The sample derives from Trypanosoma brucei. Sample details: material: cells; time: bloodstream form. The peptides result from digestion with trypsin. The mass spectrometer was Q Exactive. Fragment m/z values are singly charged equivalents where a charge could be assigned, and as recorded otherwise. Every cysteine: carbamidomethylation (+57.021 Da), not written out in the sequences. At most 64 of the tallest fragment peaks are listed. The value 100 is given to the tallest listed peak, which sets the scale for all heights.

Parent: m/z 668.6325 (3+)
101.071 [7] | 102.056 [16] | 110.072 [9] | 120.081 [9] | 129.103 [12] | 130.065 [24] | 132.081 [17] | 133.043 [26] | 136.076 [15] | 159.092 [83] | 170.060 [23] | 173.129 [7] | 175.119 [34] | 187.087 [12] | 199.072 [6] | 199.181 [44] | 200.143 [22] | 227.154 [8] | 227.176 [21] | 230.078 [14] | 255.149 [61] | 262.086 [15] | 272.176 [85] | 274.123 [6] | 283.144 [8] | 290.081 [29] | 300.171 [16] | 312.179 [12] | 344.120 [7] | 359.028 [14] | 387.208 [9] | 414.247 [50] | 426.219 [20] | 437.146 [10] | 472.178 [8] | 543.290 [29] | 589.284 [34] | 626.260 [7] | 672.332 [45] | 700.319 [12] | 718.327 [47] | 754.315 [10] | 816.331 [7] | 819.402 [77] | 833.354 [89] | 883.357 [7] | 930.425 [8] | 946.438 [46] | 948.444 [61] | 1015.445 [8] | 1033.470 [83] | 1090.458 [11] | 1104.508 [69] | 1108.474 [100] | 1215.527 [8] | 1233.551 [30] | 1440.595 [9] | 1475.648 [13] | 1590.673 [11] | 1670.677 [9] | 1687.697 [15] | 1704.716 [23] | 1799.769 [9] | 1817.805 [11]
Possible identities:
1) WLNDNQEASLDEYNHR - high, 99%
Chemical formula: C85H122N26O31
Bond coverage: 14 of 15
From protein: Heat shock protein 70 (Tb11.01.3110, Q383E5)
Location: 583-598
Protein's organism: Trypanosoma brucei
Observed mass: 2002.876 Da
Residues whose order the peaks leave open: N5-Q6
Matched peaks: 175.119 -> y1 | 312.179 -> y2 | 426.219 -> y3 | 589.284 -> y4 | 718.327 -> y5 | 833.354 -> y6 | 946.438 -> y7 | 1033.470 -> y8 | 1104.508 -> y9 | 1233.551 -> y10 | 1475.648 -> y12 | 1590.673 -> y13 | 1704.716 -> y14 | 1817.805 -> y15 | 300.171 -> b2 | 700.319 -> y5-H2O | 816.331 -> y6-NH3 | 1687.697 -> y14-NH3 | 626.260 -> b5-NH3 | 754.315 -> b6-NH3 | 883.357 -> b7-NH3 | 272.176 -> a2 | 230.078 -> internal-ND | 344.120 -> internal-NDN | 472.178 -> internal-NDNQ | 101.071 -> immonium Q | 102.056 -> immonium E | 110.072 -> immonium H | 136.076 -> immonium Y | 159.092 -> immonium W